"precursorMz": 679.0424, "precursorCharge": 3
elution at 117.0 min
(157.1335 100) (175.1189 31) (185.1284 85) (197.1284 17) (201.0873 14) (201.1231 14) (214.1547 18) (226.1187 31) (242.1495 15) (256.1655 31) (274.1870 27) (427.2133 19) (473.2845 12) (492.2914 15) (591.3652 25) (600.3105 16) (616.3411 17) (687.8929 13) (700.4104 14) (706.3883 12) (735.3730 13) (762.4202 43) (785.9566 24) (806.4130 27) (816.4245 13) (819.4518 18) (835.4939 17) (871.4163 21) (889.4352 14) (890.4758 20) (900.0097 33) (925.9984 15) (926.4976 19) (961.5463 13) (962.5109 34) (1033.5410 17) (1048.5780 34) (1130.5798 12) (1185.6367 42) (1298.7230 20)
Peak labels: 157.1335 is a(2)+ | 185.1284 is b(2)+ | 214.1547 is internal QL-CO | 226.1187 is internal PQ | 242.1495 is internal QL | 256.1655 is b(3)+ | 591.3652 is y(5)+ | 600.3105 is b(13)-NH3++ | 706.3883 is y(6)+ | 762.4202 is y(14)++ | 890.4758 is y(17)++ | 925.9984 is y(18)++ | 926.4976 is y(18)++ M+1 | 961.5463 is y(9)+ | 1048.5780 is y(10)+ | 1185.6367 is y(11)+ | 1298.7230 is y(12)+
Best match: ALAAANPQLHSAALDFLRGV [99%]
Formula: C91H147N27O26 | Monoisotopic mass: 2034.1011 Da | Bonds covered: 9 of 19 | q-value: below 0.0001 | Taxon: Ruegeria pomeroyi | Measured neutral mass: 2034.105 Da | Residues whose order the peaks leave open: A1-L2, A4-N6, P7-Q8, A12-L14, F16-V20

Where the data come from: The study's record names Alteromonas macleodii and Ruegeria pomeroyi DSS-3. Protein extracts, tryptic digest; trap and C18 Reprosil-Gold nanoLC column, 190 min formic acid/acetonitrile gradient; Orbitrap Fusion, orbitrap MS1 at 240000 resolution, data-dependent ion-trap MS/MS, label-free. Recorded for this sample: strain: DSS-3; material: cells; medium: glucose + acetate. Proteins were subjected to digestion with trypsin. Mass spectrometer: Orbitrap Fusion.